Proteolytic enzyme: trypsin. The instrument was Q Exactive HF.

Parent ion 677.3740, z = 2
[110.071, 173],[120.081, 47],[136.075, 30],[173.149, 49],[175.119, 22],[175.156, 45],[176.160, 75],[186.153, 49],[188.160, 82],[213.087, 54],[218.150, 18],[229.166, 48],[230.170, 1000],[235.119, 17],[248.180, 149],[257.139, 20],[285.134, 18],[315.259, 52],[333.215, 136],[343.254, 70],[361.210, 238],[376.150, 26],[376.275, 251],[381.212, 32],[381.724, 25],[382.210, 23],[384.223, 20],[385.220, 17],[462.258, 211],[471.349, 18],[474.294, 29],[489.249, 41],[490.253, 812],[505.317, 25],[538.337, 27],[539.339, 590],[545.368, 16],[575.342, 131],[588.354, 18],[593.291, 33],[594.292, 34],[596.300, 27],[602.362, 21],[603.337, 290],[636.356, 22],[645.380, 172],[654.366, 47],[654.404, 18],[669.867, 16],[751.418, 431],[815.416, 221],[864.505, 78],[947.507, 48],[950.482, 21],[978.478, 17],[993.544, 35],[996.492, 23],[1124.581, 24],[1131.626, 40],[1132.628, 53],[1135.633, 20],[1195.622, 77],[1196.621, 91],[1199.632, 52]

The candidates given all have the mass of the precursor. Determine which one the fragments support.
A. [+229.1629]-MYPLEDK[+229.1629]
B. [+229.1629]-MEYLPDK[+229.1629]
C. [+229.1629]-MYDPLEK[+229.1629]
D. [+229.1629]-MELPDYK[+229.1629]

[+229.1629]-MELPDYK[+229.1629], listed as D.

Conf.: 99%
Ions assigned:
m/z 136.075: imm. Y
m/z 213.087: int(PD)
m/z 230.170: whole tag
m/z 333.215: a1
m/z 361.210: b1
m/z 376.150: int(PDY)
m/z 376.275: y1
m/z 462.258: a2
m/z 490.253: b2
m/z 539.339: y2
m/z 575.342: a3
m/z 603.337: b3
m/z 636.356: y3-H2O
m/z 654.366: y3
m/z 751.418: y4
m/z 815.416: b5
m/z 864.505: y5
m/z 950.482: a6
m/z 978.478: b6
m/z 993.544: y6